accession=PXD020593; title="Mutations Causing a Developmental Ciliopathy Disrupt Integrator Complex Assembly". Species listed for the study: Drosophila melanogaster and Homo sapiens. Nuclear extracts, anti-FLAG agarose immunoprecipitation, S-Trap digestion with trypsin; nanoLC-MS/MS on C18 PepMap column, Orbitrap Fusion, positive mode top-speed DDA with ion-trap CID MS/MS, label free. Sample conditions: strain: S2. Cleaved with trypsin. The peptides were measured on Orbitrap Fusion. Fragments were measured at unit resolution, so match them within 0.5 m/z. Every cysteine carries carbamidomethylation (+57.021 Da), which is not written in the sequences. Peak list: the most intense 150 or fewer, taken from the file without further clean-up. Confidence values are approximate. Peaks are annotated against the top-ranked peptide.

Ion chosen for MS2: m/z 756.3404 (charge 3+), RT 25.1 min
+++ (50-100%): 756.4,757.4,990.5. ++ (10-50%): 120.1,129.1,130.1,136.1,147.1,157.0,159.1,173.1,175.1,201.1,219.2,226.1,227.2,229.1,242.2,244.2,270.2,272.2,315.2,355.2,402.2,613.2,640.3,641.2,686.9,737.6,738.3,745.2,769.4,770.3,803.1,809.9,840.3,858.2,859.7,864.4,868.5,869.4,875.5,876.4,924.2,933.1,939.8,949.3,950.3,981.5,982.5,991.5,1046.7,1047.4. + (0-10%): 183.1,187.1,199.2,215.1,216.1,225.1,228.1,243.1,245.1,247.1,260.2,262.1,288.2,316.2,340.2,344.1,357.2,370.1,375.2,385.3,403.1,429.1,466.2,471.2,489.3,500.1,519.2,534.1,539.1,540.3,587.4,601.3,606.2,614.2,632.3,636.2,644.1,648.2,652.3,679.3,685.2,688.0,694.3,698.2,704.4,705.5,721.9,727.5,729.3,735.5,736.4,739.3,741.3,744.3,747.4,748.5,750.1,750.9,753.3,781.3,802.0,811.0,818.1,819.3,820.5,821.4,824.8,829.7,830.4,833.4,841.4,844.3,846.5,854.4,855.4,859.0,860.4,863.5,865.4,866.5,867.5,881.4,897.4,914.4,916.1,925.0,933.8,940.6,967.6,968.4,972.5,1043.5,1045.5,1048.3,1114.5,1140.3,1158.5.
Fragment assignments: 244.2 -> y2 +PK; 315.2 -> y3 +A; 402.2 -> y4 +S; 539.1 -> y5 +H; 640.3 -> y6 +T; 753.3 -> y7 +I; 840.3 -> y8 +S; 686.9 -> y12 2+; 809.9 -> y14 2+ +MD; 875.5 -> y15 2+ +M; 933.1 -> y16 2+ +D; 990.5 -> y17 2+ +D; 175.1 -> b2 +SS; 288.2 -> b3 +I; 129.1 -> y1-H2O; 226.1 -> y2-H2O; 227.2 -> y2-NH3; 157.0 -> b2-H2O; 260.2 -> a3; 147.1 -> y1 or a2; 270.2 -> b3-H2O or y5 2+; 735.5 -> y7-H2O or y13-H2O 2+; 120.1 -> immonium F; 841.4 -> y8 M+1
Rank 1: SSIDDMMDRFNDSITHSAPK
Est. probability: 99%
Calculated monoisotopic mass: 2265.9994 Da
Mass error: -0.0 ppm
Observed mass: 2265.999 Da